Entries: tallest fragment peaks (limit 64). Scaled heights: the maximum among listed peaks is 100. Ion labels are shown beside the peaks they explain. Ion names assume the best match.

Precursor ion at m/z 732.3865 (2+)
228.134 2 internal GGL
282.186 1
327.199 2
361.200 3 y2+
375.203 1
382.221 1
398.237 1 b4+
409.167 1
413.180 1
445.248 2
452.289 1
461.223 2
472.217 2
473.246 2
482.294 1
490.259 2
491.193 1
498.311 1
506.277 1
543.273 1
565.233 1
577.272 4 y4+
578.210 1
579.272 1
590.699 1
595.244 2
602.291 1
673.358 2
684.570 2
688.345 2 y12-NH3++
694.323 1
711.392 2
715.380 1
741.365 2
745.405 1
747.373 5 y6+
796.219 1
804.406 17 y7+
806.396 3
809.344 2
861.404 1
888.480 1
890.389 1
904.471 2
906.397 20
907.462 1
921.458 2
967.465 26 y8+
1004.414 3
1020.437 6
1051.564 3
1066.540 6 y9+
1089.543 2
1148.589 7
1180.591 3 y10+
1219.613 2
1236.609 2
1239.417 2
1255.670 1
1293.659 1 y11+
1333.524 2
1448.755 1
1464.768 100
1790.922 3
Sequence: AVLNVYGGLSEWR
ID confidence: very strong, 99%
Other contenders: nothing close
Modifications: none | Theoretical neutral mass: 1462.7569 Da | Precursor error: +1.1 ppm | Share of listed intensity explained: 25% | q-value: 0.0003 | Source protein: EF-hand domain-containing family member C2 (Efhc2, Q9D485) | Taxon: Mus musculus

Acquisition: Sample from Mus musculus. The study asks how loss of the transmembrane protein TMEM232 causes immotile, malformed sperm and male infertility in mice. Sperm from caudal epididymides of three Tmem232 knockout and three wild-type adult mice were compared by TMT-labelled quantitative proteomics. The digest was prepared with trypsin. The instrument used was timsTOF Pro. Note that fragments of known charge are reported as if singly charged.